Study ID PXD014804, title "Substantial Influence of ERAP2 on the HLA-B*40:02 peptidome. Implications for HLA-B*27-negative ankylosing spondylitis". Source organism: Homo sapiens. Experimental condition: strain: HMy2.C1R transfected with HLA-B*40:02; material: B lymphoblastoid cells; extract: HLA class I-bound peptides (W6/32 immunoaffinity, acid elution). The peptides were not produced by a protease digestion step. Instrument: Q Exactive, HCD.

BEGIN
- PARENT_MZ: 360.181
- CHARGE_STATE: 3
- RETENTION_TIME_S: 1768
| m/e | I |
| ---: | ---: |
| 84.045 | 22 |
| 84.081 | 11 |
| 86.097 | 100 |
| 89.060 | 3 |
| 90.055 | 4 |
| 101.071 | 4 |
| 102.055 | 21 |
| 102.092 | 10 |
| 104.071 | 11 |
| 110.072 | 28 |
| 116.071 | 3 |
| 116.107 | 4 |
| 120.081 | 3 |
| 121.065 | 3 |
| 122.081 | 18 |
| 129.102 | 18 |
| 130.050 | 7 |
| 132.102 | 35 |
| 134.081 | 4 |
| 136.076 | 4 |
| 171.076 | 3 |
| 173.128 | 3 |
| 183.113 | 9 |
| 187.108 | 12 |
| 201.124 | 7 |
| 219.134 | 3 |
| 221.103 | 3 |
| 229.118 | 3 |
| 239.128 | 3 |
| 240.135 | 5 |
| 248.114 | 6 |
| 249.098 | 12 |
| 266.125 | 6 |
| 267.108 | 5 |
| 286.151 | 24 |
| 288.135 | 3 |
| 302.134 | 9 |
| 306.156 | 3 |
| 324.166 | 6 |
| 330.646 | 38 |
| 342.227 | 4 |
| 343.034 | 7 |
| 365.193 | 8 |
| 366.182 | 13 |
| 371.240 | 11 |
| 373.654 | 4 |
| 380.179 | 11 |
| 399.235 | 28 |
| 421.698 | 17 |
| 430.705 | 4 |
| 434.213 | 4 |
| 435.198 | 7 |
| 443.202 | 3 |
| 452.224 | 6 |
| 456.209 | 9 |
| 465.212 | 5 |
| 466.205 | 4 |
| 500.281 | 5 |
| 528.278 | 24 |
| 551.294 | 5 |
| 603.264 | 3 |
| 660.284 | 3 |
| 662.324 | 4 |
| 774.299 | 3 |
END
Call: HEAQHGVTSL [99%]
Modifications: none | Formula: C45H71N15O16 | Calculated monoisotopic mass: 1077.5203 Da | Cleavages seen: 7 of 9 | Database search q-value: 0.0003 | Source protein: POZ-, AT hook-, and zinc finger-containing protein 1 (PATZ1, Q9HBE1) | Organism: Homo sapiens | Observed mass: 1077.521 Da | Residues whose order the peaks leave open: H1-E2, A3-Q4
Assignments: 84.045 (Imm-E-H2O), 86.097 (Imm-L/I), 101.071 (Imm-Q), 102.055 (Imm-E), 110.072 (Imm-H), 132.102 (y1), 201.124 (y2-H2O), 219.134 (y2), 249.098 (b2-H2O), 266.125 (internal QH), 267.108 (b2), 302.134 (b5++), 330.646 (b6++), 380.179 (b7++), 421.698 (b8-H2O++), 430.705 (b8++), 465.212 (b9-H2O++), 466.205 (b4), 603.264 (b5), 660.284 (b6)